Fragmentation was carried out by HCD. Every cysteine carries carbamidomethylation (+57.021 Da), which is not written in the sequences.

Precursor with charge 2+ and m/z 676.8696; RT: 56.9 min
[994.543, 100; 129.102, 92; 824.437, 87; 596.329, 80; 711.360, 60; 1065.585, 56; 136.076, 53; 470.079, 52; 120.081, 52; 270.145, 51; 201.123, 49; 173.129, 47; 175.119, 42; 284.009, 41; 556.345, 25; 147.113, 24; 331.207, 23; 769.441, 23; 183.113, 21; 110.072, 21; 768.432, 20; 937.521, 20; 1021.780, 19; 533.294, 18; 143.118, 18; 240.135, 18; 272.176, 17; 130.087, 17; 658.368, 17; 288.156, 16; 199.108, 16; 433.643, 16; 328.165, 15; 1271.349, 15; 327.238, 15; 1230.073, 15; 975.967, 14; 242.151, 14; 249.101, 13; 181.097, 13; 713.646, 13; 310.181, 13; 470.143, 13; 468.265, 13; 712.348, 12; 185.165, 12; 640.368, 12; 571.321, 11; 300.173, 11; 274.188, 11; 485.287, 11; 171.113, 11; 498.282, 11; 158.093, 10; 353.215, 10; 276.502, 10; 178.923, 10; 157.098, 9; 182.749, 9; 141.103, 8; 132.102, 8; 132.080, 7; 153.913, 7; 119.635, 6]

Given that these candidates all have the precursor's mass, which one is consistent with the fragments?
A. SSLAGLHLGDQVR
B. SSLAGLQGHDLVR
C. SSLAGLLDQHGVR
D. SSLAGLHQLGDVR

Answer: C

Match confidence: 98%
Marked peaks:
- y1, 175.12
- y2, 274.19
- y3, 331.21
- y4, 468.27
- y5, 596.33
- y6, 711.36
- y7, 824.44
- y8, 937.52
- y9, 994.54
- y10, 1065.59
- y10^2, 533.29
- b3, 288.16
- y1-NH3, 158.09
- b3-H2O, 270.15
- internal-LAG, 242.15
- immonium H, 110.07